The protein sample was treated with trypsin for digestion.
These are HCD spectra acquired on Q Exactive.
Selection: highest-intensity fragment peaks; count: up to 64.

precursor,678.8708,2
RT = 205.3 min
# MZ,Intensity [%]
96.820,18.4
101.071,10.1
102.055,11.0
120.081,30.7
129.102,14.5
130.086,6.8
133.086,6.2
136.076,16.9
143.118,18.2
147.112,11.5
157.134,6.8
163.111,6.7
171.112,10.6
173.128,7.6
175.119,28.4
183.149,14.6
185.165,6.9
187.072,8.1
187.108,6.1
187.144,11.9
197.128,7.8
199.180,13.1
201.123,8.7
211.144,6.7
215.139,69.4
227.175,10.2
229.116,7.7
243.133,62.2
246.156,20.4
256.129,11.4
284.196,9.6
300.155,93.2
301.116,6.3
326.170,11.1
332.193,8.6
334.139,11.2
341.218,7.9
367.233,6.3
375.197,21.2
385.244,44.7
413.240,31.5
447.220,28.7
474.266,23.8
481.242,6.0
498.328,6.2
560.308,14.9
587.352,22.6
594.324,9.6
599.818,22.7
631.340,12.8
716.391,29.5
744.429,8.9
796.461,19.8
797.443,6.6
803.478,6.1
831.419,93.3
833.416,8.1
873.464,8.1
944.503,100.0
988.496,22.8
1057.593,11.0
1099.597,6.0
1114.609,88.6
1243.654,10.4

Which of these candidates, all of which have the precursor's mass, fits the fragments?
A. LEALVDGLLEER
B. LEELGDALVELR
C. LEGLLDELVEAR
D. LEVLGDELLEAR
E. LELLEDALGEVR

LEGLLDELVEAR, candidate C.

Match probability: 0.99
Peak assignments: {"175.119": "y(1)", "246.156": "y(2)", "375.197": "y(3)", "474.266": "y(4)", "587.352": "y(5)", "716.391": "y(6)", "831.419": "y(7)", "944.503": "y(8)", "1057.593": "y(9)", "1114.609": "y(10)", "1243.654": "y(11)", "243.133": "b(2)", "300.155": "b(3)", "413.240": "b(4)", "215.139": "a(2)", "385.244": "a(4)", "143.118": "internal-GL-CO", "171.112": "internal-GL", "187.072": "internal-EG", "199.180": "internal-LL-CO", "201.123": "internal-LD-CO", "227.175": "internal-LL", "229.116": "internal-LD", "284.196": "internal-GLL", "102.055": "imm. E"}